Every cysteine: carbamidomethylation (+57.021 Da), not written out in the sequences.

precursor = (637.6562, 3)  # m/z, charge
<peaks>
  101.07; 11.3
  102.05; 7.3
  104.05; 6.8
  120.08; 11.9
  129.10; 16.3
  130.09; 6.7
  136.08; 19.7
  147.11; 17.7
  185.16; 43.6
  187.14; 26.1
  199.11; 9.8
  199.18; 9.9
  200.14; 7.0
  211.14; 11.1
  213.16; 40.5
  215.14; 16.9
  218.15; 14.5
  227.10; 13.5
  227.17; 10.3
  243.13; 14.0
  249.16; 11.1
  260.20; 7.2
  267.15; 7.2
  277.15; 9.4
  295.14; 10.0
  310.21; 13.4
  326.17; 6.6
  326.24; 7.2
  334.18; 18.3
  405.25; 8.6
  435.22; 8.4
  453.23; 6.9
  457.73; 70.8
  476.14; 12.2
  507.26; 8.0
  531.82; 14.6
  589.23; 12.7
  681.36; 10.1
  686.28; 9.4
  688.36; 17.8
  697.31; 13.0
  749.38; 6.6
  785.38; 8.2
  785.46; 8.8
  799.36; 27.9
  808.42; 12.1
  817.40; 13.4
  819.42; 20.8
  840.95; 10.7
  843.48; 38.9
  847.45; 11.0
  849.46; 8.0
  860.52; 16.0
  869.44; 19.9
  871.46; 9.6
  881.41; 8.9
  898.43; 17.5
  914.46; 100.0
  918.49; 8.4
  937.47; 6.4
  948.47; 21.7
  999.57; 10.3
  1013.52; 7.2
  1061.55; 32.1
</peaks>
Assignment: MDNDIPLVVPEVNAADAK
Match probability: 99%
PTMs: none
Monoisotopic mass: 1909.9455 Da
Precursor error: +0.6 ppm
Explained intensity: 39%
Bond coverage: 10 of 17
Protein: Aspartate-semialdehyde dehydrogenase (asd, A0A6N2X5W9)
Residues: 99-116
Organism: Bacteroides intestinalis
Precursor neutral mass: 1909.947 Da
Identified fragments: Imm-E (102.05) | Imm-M (104.05) | y1-H2O (129.10) | y1-NH3 (130.09) | y1 (147.11) | y2-H2O (200.14) | y2 (218.15) | int PLV (310.21) | int DIP (326.17) | y9++ (457.73) | b4 (476.14) | y10++ (507.26) | b5 (589.23) | b6 (686.28) | y7 (688.36) | b7 (799.36) | y8 (817.40) | b8-NH3 (881.41) | b8 (898.43) | y9 (914.46) | y10 (1013.52)

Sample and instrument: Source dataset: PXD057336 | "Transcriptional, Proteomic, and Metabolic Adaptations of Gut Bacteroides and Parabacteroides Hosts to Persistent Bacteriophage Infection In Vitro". Digest: trypsin. Mass spectrometer: Orbitrap Exploris 480. Fragmentation method: HCD.